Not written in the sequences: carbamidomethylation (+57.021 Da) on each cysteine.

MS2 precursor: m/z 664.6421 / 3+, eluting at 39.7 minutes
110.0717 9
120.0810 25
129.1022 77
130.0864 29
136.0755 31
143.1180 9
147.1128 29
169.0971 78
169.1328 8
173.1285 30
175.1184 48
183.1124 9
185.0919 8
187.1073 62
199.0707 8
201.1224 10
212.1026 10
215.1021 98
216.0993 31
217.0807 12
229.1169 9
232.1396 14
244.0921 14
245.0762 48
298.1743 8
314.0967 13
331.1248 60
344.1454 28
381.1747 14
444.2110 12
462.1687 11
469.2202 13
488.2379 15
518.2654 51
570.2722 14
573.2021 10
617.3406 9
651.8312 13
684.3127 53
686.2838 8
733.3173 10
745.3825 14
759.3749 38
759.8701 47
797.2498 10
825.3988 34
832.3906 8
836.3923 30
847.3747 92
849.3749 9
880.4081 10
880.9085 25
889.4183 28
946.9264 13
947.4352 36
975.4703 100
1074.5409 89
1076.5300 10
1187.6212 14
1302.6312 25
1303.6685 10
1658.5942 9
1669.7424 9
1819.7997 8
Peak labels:
975.4703 → y(7)
215.1021 → b(2)
847.3747 → y(6)
1074.5409 → y(8)
187.1073 → a(2)
331.1248 → internal SQD
684.3127 → y(5)
245.0762 → internal DE
175.1184 → y(1)
759.8701 → y(12)^2+ isotope
759.3749 → y(12)^2+
136.0755 → imm. Y
216.0993 → internal SQ
889.4183 → y(14)^2+
344.1454 → b(3)
880.9085 → y(14)-NH3^2+
488.2379 → y(7)^2+
570.2722 → y(4)
1187.6212 → y(9)
244.0921 → internal QD
469.2202 → y(3)
946.9264 → y(15)^2+
651.8312 → y(10)^2+
217.0807 → internal DE-CO
444.2110 → internal SQDI
201.1224 → internal DI-CO
880.4081 → y(14)-H2O^2+
229.1169 → internal DI
1669.7424 → b(14)-NH3
Possible sequences:
1. VDEMSQDIVKYNTYMR, probability 99%
Modified residues: none
Monoisotopic mass: 1990.9128 Da
Bond coverage: 13 of 15
From protein: Eukaryotic translation initiation factor 3 subunit H (EIF3H, O15372)
Position in protein: 250-265
Organism: Homo sapiens
Precursor neutral mass: 1990.904 Da

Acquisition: The sample was sourced from Homo sapiens. Peptides were produced with trypsin as the protease. Fragmentation mode: HCD.